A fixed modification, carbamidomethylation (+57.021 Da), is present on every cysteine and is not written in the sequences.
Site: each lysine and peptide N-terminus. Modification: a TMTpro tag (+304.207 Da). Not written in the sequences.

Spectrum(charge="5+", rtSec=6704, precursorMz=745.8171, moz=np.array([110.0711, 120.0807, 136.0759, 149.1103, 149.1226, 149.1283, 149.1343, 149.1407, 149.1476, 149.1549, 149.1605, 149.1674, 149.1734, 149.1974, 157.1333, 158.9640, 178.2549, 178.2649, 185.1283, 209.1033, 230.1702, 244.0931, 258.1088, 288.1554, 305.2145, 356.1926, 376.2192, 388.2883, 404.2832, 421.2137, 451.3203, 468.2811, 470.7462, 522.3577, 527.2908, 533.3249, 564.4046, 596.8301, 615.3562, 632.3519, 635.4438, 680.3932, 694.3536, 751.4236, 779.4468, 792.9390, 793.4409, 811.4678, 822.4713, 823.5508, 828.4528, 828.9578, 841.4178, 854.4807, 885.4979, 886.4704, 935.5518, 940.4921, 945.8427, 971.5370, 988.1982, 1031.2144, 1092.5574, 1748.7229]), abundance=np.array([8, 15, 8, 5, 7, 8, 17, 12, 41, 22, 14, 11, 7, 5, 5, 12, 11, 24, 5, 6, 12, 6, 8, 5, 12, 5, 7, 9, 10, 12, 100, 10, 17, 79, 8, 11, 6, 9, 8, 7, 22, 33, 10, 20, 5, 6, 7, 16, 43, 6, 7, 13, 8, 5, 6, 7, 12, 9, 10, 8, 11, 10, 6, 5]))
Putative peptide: VEFAALQEALAHALTEKEGTDQELAK (0.90)
Mods: only the fixed ones; Monoisotopic mass: 3724.0505 Da; Mass error: -0.4 ppm; Bond coverage: 11 of 25; Protein match: Nuclear mitotic apparatus protein 1 (Numa1, E9Q7G0); Observed mass: 3724.049 Da
Fragment matches: 451.3203 is y1 | 522.3577 is y2 | 635.4438 is y3 | 404.2832 is b1 | 533.3249 is b2 | 680.3932 is b3 | 751.4236 is b4 | 822.4713 is b5 | 935.5518 is b6 | 792.9390 is b12 2+ | 828.4528 is b13 2+ | 157.1333 is internal-AL-CO | 185.1283 is internal-AL | 209.1033 is internal-AH | 244.0931 is internal-DQ | 258.1088 is internal-QE | 110.0711 is H immonium | 120.0807 is F immonium | 305.2145 is tag ion | 793.4409 is b12 2+ 13C | 828.9578 is b13 2+ 13C

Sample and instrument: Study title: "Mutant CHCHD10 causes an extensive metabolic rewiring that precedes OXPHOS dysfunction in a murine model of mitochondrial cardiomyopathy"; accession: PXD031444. Sample: Mus musculus. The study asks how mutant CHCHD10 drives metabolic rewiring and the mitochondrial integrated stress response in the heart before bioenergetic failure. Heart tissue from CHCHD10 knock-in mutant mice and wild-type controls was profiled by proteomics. Sample details: material: heart. Enzyme: trypsin. The instrument was Orbitrap Fusion Lumos, and the fragmentation method was HCD.